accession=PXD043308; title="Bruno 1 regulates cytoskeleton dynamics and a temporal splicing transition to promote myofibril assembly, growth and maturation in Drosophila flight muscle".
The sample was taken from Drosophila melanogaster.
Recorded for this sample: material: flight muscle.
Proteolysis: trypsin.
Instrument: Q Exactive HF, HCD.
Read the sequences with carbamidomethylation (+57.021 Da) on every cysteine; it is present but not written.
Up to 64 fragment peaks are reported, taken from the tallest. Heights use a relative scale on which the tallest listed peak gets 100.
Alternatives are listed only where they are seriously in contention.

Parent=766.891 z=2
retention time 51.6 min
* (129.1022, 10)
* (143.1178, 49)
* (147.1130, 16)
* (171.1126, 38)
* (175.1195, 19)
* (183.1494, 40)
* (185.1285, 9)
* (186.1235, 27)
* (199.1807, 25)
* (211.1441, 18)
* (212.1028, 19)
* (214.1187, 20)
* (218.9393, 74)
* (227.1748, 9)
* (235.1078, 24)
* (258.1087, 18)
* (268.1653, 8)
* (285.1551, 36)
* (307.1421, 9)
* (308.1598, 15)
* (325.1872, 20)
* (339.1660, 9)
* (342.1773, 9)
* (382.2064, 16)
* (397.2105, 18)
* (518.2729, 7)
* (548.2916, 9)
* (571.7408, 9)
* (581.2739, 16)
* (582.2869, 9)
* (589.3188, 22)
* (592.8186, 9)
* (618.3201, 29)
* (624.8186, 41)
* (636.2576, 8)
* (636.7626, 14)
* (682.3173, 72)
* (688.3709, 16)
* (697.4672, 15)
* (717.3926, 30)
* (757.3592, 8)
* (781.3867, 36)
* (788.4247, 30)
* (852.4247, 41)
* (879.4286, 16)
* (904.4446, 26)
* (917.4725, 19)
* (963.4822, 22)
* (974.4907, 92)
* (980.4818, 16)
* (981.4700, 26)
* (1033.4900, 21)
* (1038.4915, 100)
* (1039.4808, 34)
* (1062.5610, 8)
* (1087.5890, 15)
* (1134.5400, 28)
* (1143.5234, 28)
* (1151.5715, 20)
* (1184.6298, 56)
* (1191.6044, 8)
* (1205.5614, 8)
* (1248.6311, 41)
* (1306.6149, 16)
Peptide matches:
* AVNPLGEAVTTASM[Oxidation]R	very strong
Intensity explained: 57%
Backbone bonds with an ion: 10 of 14
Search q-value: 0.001
Source protein: Titin (sls, Q9I7U4)
Protein positions: 2433-2447
Protein's organism: Drosophila melanogaster
Observed mass: 1531.767 Da
Assigned peaks: a2 (143.12), b2 (171.11), y1 (175.12), int. GEA (258.11), int. PLG (268.17), b3 (285.16), int. NPL (325.19), b4 (382.21), int. PLGE (397.21), y5 (581.27), y12-CH4SO²⁺ (592.82), y6-CH4SO (618.32), y12²⁺ (624.82), y6 (682.32), y7-CH4SO (717.39), y7 (781.39), y8-CH4SO (788.42), y8 (852.42), y9-CH4SO (917.47), y10-CH4SO (974.49), y9 (981.47), y10 (1038.49), y11-NH3 (1134.54), y11 (1151.57), y12-CH4SO (1184.63), y12 (1248.63)